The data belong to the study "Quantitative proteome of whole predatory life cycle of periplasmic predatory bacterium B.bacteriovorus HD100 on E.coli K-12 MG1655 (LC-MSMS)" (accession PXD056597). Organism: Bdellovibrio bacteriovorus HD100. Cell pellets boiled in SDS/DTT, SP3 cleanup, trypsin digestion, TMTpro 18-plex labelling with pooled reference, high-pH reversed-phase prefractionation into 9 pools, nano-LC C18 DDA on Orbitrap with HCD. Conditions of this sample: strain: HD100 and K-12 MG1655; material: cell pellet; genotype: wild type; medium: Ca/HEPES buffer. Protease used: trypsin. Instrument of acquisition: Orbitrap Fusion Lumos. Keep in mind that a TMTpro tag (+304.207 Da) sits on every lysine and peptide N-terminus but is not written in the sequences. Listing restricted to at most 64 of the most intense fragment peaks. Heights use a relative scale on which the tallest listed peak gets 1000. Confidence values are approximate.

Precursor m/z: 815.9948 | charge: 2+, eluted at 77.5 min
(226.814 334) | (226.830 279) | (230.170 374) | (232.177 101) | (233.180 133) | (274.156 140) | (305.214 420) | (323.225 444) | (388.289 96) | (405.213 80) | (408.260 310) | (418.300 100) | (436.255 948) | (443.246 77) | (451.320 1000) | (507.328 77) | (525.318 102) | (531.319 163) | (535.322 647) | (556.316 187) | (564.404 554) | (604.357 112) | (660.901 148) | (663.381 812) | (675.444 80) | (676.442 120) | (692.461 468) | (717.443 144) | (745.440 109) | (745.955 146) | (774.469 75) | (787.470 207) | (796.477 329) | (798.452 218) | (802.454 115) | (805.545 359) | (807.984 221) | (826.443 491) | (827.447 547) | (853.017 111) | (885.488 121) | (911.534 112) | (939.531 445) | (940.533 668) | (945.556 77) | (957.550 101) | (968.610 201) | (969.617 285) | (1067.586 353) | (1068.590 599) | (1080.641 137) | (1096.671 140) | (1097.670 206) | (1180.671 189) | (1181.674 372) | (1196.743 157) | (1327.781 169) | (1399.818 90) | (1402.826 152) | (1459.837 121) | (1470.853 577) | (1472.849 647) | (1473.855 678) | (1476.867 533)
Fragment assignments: 451.320 is y1; 564.404 is y2; 692.461 is y3; 805.545 is y4; 968.610 is y5; 1096.671 is y6; 436.255 is b1; 535.322 is b2; 663.381 is b3; 826.443 is b4; 939.531 is b5; 1067.586 is b6; 1180.671 is b7; 408.260 is a1; 507.328 is a2; 798.452 is a4; 911.534 is a5; 405.213 is internal-QYL; 305.214 is cleaved tag
Best hit: MVQYLQIK (confidence 0.99)
Modified residues: only the fixed ones | Chemical formula: C63[13C]14H129N13[15N]4O18S | Calculated mass: 1629.9773 Da | Precursor mass error: -1.4 ppm | Share of listed intensity explained: 42% | Backbone bonds with an ion: 7 of 7 | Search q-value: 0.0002 | Taxon: Bdellovibrio bacteriovorus | Measured neutral mass: 1629.975 Da | Order not shown by the fragments: none